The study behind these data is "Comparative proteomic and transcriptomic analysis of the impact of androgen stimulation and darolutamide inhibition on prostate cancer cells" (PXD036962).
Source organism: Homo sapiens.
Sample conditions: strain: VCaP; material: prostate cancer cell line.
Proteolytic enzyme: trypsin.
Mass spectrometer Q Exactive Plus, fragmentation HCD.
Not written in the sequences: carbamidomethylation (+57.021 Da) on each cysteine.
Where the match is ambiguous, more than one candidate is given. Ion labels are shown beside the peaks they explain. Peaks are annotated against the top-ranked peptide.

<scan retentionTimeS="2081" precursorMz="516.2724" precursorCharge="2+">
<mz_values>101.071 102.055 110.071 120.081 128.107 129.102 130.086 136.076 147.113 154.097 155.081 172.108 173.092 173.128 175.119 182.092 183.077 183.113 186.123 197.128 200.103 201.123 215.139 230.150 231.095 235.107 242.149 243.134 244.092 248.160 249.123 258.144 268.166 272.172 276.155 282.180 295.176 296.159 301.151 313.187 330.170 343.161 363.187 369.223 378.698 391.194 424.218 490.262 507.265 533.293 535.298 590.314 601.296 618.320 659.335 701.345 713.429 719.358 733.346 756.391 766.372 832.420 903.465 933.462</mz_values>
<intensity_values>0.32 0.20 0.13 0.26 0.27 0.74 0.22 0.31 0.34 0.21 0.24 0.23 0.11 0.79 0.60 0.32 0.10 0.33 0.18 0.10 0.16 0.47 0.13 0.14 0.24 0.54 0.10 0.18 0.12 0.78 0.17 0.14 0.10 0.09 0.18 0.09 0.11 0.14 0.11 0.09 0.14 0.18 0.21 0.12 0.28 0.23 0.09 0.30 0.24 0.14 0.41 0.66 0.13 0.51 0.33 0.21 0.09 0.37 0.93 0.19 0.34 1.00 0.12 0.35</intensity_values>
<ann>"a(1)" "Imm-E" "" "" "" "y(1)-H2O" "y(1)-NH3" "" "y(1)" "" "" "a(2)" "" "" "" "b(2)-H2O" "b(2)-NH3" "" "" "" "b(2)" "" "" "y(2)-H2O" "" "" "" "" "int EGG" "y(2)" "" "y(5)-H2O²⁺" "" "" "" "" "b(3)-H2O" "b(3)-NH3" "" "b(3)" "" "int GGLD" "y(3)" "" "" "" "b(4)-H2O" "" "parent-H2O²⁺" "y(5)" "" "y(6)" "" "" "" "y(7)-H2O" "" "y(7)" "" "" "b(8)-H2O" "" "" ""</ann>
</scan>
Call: QALEGGLDTK (99%)
Modified residues: none
Chemical formula: C43H74N12O17
Monoisotopic mass: 1030.5295 Da
Mass error: +0.7 ppm
Intensity explained: 37%
Bonds covered: 7 of 9
Protein match: Ski oncogene (SKI, P12755)
Position in protein: 547-556
Organism: Homo sapiens